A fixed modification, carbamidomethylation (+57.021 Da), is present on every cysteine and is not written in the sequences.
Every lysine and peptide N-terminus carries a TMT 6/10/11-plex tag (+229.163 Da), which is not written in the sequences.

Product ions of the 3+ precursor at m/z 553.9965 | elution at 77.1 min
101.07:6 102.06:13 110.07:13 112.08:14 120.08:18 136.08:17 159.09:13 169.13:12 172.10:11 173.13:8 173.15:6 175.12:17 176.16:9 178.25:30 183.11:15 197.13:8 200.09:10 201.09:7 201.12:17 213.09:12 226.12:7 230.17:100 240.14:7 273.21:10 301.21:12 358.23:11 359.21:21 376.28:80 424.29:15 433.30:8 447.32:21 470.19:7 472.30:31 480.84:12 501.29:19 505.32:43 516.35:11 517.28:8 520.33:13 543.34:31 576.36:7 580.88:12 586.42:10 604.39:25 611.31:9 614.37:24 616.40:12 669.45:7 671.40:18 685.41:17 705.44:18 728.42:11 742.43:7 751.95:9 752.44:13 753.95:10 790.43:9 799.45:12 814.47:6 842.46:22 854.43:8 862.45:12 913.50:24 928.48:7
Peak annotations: imm Q (101.07) | imm E (102.06) | tag ion (230.17) | b1 (359.21) | y1 (376.28) | b2 (472.30) | y2 (505.32) | b3 (543.34) | y3 (604.39) | b4 (671.40) | y4 (705.44) | b5 (728.42) | a6 (814.47) | b6 (842.46)
Interpretation: EIAQGNLTVEK
Confidence in the match: 99%
PTMs: only the fixed ones
Formula: C67[13C]8H128N16[15N]2O23
Calculated mass: 1658.9609 Da
Mass error: +4.1 ppm
Cleavages seen: 10 of 10
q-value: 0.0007
Measured neutral mass: 1658.968 Da
Residues whose order the peaks leave open: none

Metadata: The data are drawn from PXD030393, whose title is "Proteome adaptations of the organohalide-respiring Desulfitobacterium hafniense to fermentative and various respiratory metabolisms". The sample comes from Desulfitobacterium hafniense DCB-2. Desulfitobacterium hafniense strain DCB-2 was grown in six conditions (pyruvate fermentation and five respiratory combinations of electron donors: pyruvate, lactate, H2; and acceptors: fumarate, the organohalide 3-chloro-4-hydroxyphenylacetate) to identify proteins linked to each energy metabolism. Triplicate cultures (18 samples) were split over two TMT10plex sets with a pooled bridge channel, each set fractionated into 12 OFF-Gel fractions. Conditions of this sample: strain: DCB-2; material: cells; extract: OFF-Gel peptide fraction; fraction: 01. The peptides come from proteins digested with trypsin. Instrument: Orbitrap Fusion Lumos; fragmentation: HCD.